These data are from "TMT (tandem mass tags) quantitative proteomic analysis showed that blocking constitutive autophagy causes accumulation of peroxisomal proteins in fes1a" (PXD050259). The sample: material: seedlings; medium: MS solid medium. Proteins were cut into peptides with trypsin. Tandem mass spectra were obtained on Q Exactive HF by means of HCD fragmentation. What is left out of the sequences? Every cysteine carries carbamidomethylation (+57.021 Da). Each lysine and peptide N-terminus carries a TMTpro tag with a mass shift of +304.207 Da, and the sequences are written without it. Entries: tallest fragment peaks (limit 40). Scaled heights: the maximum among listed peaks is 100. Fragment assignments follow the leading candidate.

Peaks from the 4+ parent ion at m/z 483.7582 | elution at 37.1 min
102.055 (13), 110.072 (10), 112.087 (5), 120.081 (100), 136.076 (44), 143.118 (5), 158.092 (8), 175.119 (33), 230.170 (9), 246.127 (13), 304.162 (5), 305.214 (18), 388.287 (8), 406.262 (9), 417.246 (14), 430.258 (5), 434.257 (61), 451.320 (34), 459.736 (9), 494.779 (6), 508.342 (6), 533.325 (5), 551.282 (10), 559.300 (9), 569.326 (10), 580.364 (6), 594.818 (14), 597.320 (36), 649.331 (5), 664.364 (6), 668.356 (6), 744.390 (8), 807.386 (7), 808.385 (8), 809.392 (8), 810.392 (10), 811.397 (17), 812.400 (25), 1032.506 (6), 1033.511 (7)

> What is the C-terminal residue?
K = lysine.

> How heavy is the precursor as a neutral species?
Applying (m/z − 1.00728) × 4 yields 1931.004 Da.

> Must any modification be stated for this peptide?
No, none to report.

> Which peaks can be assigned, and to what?
immonium E 102.06
immonium H 110.07
immonium R-NH3 112.09
immonium F 120.08
immonium Y 136.08
intact tag 305.21
a1+ 406.26
y4++ 430.26
b1+ 434.26
y1+ 451.32
y5++ 494.78
y6++ 559.30
a2+ 569.33
y7++ 594.82
b2+ 597.32
y8++ 668.36
b3+ 744.39

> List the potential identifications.
EYFAEEHDRK
Estimated confidence: 99%

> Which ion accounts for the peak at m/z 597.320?
The peak at m/z 597.320 is b2+: the first 2 residues (EY), charge 1+.